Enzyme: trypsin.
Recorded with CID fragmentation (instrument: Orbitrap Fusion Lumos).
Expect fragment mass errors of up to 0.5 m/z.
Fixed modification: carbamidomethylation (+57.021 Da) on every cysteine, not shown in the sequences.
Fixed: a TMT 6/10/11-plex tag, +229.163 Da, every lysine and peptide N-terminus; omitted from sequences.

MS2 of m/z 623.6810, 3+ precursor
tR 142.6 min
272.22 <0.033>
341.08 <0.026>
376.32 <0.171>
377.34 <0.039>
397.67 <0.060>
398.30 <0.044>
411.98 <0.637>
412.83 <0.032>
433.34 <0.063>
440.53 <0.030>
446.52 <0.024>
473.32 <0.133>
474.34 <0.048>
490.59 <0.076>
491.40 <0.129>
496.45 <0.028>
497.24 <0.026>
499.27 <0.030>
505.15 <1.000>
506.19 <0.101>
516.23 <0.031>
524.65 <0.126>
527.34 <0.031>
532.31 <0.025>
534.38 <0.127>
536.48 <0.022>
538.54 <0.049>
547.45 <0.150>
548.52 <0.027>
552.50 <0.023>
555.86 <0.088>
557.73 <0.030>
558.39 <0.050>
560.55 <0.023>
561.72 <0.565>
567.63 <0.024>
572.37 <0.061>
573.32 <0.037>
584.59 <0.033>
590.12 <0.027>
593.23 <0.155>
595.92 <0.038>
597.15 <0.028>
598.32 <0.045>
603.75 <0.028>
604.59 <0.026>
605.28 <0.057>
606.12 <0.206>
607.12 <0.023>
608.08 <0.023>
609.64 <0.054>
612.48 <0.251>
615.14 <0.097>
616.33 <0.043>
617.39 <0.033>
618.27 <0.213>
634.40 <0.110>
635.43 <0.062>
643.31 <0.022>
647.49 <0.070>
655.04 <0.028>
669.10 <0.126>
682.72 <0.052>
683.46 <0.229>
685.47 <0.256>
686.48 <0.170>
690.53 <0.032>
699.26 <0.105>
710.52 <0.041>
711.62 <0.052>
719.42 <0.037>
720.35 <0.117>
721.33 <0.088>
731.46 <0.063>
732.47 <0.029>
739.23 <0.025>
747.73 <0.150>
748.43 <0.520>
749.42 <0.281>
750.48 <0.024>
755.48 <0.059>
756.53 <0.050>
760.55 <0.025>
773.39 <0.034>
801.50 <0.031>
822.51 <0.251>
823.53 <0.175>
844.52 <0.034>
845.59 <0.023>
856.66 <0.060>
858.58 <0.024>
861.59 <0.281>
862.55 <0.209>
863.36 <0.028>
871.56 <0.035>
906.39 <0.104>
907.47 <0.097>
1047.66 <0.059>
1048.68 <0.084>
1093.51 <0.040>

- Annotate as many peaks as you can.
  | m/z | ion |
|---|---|
| 376.32 | y_1 +K |
| 634.40 | y_3 +EE |
| 748.43 | y_4 +N |
| 861.59 | y_5 +L |
| 1047.66 | y_6 +W |
| 524.65 | y_6++ |
| 593.23 | y_7++ +H |
| 699.26 | y_9++ +VL |
| 473.32 | b_2 +QD |
| 572.37 | b_3 +V |
| 685.47 | b_4 +L |
| 822.51 | b_5 +H |
| 411.98 | b_5++ |
| 505.15 | b_6++ +W |
| 561.72 | b_7++ +L |
| 731.46 | y_4-NH3 |
| 747.73 | b_10++ or y_10-H2O++ |
| 377.34 | y_1 isotope |
| 474.34 | b_2 isotope |
| 732.47 | y_4-NH3 isotope |
| 749.42 | y_4 isotope |

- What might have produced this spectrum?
  QDVLHWLNEEK (confidence 99%)

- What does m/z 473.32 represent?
  Peak m/z 473.32 -> b_2: the first 2 residues (QD), charge 1+.

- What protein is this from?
  Serine/threonine-protein phosphatase 6 regulatory subunit 2 (PPP6R2, O75170), residues 180 to 190.

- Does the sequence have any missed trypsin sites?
  None present.